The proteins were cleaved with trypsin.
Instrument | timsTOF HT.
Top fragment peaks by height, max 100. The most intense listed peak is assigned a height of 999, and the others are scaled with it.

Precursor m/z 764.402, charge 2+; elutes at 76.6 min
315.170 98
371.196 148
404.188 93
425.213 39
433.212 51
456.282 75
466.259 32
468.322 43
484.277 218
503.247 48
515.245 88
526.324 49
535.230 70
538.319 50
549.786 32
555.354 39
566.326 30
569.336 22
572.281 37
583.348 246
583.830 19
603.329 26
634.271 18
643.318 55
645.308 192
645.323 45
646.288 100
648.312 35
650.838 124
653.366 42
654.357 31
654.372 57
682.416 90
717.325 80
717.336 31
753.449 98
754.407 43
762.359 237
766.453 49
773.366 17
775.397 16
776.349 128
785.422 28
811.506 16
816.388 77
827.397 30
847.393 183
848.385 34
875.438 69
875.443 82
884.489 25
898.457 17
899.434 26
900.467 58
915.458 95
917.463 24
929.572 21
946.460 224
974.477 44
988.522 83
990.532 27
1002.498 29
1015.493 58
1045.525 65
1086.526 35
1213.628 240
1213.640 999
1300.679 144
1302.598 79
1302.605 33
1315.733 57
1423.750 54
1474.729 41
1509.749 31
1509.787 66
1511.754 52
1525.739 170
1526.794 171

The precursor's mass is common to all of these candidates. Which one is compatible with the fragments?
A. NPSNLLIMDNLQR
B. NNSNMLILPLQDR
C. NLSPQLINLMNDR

C
Series b and y, matched ions: 1 for A, 1 for B and 12 for C.

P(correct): 99%
Assignments: 315.170 b3 | 404.188 y3 | 535.230 y4 | 549.786 y9-H2O^2 | 648.312 y5 | 650.838 y11^2 | 653.366 b6 | 762.359 y6 | 766.453 b7 | 875.438 y7 | 988.522 y8 | 1213.640 y10 | 1300.679 y11